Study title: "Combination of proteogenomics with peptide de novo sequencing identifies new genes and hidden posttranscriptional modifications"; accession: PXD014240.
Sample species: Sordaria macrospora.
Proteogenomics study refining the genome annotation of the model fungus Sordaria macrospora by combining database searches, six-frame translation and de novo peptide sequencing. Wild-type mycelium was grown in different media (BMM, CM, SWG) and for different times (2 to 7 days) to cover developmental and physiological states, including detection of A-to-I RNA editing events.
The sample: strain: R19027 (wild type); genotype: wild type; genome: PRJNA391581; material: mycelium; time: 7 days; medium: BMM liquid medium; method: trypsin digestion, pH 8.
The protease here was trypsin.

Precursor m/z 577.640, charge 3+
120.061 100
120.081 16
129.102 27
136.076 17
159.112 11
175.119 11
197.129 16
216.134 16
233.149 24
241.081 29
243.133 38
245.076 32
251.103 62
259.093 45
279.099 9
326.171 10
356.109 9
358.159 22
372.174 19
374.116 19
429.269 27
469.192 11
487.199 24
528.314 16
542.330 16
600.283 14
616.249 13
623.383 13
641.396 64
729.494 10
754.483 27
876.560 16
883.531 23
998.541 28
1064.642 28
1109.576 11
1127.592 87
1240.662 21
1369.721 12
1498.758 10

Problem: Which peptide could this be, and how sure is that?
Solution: {"VSKVNILEDEIEEIT": "almost certain"}

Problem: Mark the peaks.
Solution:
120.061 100 unknown
120.081 16 unknown
129.102 27 unknown
136.076 17 unknown
159.112 11 a2+
175.119 11 unknown
197.129 16 unknown
216.134 16 unknown
233.149 24 y2+
241.081 29 unknown
243.133 38 unknown
245.076 32 unknown
251.103 62 unknown
259.093 45 unknown
279.099 9 unknown
326.171 10 unknown
356.109 9 internal EDE-H2O
358.159 22 internal LED
372.174 19 internal EIE
374.116 19 internal EDE
429.269 27 unknown
469.192 11 unknown
487.199 24 internal LEDE
528.314 16 b5+
542.330 16 unknown
600.283 14 unknown
616.249 13 unknown
623.383 13 b6-H2O+
641.396 64 b6+
729.494 10 unknown
754.483 27 b7+
876.560 16 unknown
883.531 23 b8+
998.541 28 b9+
1064.642 28 unknown
1109.576 11 b10-H2O+
1127.592 87 b10+
1240.662 21 b11+
1369.721 12 b12+
1498.758 10 b13+

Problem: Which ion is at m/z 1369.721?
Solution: m/z 1369.721 = b12+; the first 12 residues (VSKVNILEDEIE), charge 1+.

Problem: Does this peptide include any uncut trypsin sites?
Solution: The chain stayed uncut after K3, which makes 1.